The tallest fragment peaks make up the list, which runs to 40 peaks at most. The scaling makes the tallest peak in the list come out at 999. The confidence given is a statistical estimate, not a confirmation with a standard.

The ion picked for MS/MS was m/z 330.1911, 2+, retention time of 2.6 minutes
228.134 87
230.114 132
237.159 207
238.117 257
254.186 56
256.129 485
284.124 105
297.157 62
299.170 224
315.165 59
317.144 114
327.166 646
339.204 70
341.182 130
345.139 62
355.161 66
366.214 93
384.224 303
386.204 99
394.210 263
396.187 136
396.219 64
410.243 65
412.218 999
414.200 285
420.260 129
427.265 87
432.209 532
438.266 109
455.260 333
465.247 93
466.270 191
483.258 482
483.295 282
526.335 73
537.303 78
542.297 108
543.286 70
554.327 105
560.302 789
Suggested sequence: VKPSAAS
Certainty: 98%
Mods: none; Precursor error: +4.0 ppm; Bonds covered: 4 of 6; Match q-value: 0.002; Protein: Streptavidin (P22629); Measured neutral mass: 658.368 Da; Peptide ends: one end was not made by the enzyme; Residues the ladder does not order: P3-A5
Peak labels: y5 432.209, y6 560.302, b5 483.295, b6 554.327, y3-18 230.114, y4-18 317.144, y5-18 414.200, y6-18 542.297, y6-17 543.286, b5-17 466.270, b6-17 537.303, a6 526.335, internal PSA-18 238.117, internal PSA 256.129, internal PSAA 327.166, internal KPSA 384.224

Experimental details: Sample from Chaetomium globosum. Conditions of this sample: material: secretome; medium: Mandels medium with 10 g/L arabinoxylan; extract: streptavidin bead pull-down, tryptic digest. The peptides result from digestion with trypsin. Data acquired on timsTOF HT.